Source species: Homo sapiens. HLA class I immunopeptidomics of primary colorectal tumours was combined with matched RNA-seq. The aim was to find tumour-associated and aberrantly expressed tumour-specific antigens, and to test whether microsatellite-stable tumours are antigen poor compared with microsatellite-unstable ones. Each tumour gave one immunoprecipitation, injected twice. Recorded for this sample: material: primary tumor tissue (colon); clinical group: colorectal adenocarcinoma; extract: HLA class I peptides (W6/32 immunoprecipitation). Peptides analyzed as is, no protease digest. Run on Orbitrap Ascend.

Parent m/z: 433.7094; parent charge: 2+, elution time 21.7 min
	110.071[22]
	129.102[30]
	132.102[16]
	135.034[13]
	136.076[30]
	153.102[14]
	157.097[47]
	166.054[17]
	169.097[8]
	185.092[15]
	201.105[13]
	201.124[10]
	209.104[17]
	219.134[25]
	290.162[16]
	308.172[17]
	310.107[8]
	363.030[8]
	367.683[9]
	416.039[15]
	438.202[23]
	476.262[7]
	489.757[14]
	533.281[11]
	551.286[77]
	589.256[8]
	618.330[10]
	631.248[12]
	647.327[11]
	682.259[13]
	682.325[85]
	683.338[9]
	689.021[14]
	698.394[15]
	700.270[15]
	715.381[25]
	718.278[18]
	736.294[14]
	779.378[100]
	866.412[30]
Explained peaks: 157.097 -> a2, 166.054 -> y1, 185.092 -> b2, 310.107 -> y3, 438.202 -> y4, 533.281 -> y5-18, 551.286 -> y5, 618.330 -> y6-64, 682.325 -> y6, 715.381 -> y7-64, 779.378 -> y7, 866.412 -> precursor
Possible sequences:
  SPMLKSGM[Oxidation] - 99%
Mods: oxidation on M8
Molecular formula: C35H63N9O12S2
Theoretical neutral mass: 865.4038 Da
Precursor error: +0.6 ppm
Matched intensity: 52%
Bond coverage: 6 of 7
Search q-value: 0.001
Protein match: Serine/arginine repetitive matrix protein 2 (SRRM2, Q9UQ35)
Measured neutral mass: 865.404 Da
Stretches of unproven order: S6-G7